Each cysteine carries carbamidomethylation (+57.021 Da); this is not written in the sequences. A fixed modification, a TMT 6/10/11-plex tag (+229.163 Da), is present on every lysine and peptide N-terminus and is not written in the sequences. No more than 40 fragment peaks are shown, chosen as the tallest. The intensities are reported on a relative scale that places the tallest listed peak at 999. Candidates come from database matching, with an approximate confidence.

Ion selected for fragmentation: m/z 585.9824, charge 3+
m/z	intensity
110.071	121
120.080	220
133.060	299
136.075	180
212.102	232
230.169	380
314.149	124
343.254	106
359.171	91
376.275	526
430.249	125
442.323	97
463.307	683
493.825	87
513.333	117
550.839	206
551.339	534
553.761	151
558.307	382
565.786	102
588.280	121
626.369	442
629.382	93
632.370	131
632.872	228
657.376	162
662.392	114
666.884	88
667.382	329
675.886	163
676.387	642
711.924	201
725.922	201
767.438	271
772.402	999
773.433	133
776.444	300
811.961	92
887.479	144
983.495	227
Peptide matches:
- AEQVDPNFYSK (99%)
Modified residues: only the fixed ones
Chemical formula: C74[13C]8H124N16[15N]2O24
Precursor error: +0.5 ppm
Explained intensity: 51%
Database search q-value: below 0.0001
From protein: Regulator of microtubule dynamics protein 1 (RMDN1, A0ABI7YKP8)
Location: 254-264
Species: Felis catus
Measured neutral mass: 1754.925 Da
Residues the ladder does not order: A1-E2
Assigned peaks: 120.080 [F immonium] | 136.075 [Y immonium] | 212.102 [internal-PN] | 230.169 [cleaved tag] | 359.171 [internal-PNF] | 376.275 [y1] | 430.249 [b2] | 463.307 [y2] | 558.307 [b3] | 626.369 [y3] | 629.382 [a4] | 657.376 [b4] | 772.402 [b5] | 773.433 [y4] | 887.479 [y5] | 983.495 [b7]

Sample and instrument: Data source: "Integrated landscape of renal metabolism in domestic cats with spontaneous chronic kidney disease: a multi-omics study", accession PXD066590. organism=Felis catus. Experimental condition: material: kidney cortex. Proteins were proteolysed with trypsin. Recorded on Orbitrap Fusion Lumos.